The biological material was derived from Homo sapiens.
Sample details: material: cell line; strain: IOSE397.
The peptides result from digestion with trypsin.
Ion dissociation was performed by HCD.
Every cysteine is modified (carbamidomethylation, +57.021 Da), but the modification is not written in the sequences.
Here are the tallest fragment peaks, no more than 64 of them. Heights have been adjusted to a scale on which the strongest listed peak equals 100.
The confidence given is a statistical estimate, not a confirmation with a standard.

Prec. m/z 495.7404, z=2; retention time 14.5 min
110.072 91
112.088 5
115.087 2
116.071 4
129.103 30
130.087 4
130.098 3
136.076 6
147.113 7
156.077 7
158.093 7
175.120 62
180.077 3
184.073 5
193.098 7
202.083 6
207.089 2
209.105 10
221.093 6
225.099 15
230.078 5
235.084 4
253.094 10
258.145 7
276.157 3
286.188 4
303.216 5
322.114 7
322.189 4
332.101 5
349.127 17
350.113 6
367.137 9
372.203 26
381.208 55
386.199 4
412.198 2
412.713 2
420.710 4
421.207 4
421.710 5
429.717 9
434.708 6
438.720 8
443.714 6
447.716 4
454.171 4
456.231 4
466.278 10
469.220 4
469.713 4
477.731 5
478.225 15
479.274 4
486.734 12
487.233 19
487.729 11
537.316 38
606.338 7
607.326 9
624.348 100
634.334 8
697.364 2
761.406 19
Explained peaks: 175.12 is y1 +R | 303.22 is y2 +K | 466.28 is y3 +Y | 537.32 is y4 +A | 624.35 is y5 +S | 761.41 is y6 +H | 381.21 is y6++ | 438.72 is y7++ +D | 230.08 is b2 +ND | 367.14 is b3 +H | 454.17 is b4 +S | 158.09 is y1-NH3 | 286.19 is y2-NH3 | 606.34 is y5-H2O | 607.33 is y5-NH3 | 372.20 is y6-H2O++ | 429.72 is y7-H2O++ | 349.13 is b3-H2O | 350.11 is b3-NH3 | 202.08 is a2 | 486.73 is precursor-H2O++ | 487.23 is precursor-NH3++ | 207.09 is int(HS-H2O) | 225.10 is int(HS) | 253.09 is int(DH) | 110.07 is immonium H | 112.09 is immonium R-NH3 | 136.08 is immonium Y
Top candidate: NDHSAYKR, probability 90%
Mods: none
Intensity explained: 72%
Cleavages seen: 7 of 7
Order taken from the database: none